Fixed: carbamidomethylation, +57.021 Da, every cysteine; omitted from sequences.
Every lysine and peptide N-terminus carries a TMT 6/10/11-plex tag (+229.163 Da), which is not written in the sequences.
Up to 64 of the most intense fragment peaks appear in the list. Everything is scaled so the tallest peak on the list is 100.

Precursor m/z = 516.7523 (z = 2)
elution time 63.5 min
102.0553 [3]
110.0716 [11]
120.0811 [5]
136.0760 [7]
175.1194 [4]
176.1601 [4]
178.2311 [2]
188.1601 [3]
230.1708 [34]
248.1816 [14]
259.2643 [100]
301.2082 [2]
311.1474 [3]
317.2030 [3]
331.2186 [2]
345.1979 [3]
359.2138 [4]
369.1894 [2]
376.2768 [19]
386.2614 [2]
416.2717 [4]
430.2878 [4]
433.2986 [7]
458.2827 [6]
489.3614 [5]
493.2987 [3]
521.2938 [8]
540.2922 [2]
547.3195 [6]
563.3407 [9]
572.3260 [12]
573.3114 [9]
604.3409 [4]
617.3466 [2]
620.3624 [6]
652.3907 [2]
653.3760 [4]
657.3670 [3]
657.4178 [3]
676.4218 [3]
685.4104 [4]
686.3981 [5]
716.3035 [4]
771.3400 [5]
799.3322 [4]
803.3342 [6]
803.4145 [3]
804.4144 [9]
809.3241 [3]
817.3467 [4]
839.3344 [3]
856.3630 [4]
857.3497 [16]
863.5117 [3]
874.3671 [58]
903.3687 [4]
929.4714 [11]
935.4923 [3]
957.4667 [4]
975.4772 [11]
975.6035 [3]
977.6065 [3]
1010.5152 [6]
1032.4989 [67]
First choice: SGFVWEG and a sodium ion in place of a proton (+21.982 Da), position not fixed by the fragments
Match probability: 0.35
Could also be: something unlisted 0.65
Precursor neutral mass: 1031.490 Da
Assignments: precursor 1032.4989, whole tag 230.1708, a6 929.4714, b3 521.2938, b4 620.3624, immonium F 120.0811, y6 716.3035, b6 957.4667, b1 317.2030, a3 493.2987

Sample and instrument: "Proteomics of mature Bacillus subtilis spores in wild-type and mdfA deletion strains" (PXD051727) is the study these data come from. Organism of origin: Bacillus subtilis PY79. The sample: strain: PY79; material: mature spores; extract: high pH reversed-phase peptide fraction; fraction: 4. For digestion, trypsin was used. The mass spectrometer used for acquisition was Orbitrap Fusion.